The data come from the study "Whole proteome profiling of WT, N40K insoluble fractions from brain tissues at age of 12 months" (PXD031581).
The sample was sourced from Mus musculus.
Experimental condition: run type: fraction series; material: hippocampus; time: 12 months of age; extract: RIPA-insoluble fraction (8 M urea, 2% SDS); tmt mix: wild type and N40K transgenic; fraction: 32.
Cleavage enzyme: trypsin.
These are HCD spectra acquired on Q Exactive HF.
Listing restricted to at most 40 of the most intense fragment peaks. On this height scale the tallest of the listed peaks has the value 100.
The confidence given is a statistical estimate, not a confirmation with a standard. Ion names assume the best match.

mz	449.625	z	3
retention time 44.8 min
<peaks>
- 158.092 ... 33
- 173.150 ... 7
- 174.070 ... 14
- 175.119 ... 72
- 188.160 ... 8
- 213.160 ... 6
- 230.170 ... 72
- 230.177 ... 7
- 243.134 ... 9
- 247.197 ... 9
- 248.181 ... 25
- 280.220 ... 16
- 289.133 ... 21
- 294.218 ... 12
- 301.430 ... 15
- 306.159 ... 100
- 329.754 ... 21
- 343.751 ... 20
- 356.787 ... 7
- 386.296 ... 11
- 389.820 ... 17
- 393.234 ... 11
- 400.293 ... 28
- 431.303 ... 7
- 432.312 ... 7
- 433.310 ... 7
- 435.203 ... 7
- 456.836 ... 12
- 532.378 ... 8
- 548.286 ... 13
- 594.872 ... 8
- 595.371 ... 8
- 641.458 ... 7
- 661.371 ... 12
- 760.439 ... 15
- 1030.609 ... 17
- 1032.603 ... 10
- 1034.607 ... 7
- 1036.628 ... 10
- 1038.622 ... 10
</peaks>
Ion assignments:
mz,ion
158.092,y(1)-NH3
175.119,y(1)
213.160,internal VI
230.170,tag ion
243.134,internal LE
289.133,y(2)-NH3
294.218,b(1)++
306.159,y(2)
343.751,b(2)++
400.293,b(3)++
435.203,y(3)
456.836,b(4)++
548.286,y(4)
661.371,y(5)
760.439,y(6)
Match: [+229.1629]-K[+229.1629]VILEMR
Reliability: 50%
Alternatives: [+229.1629]-K[+229.1629]VLLEMR (50%)
I/L variants: identical fragment masses.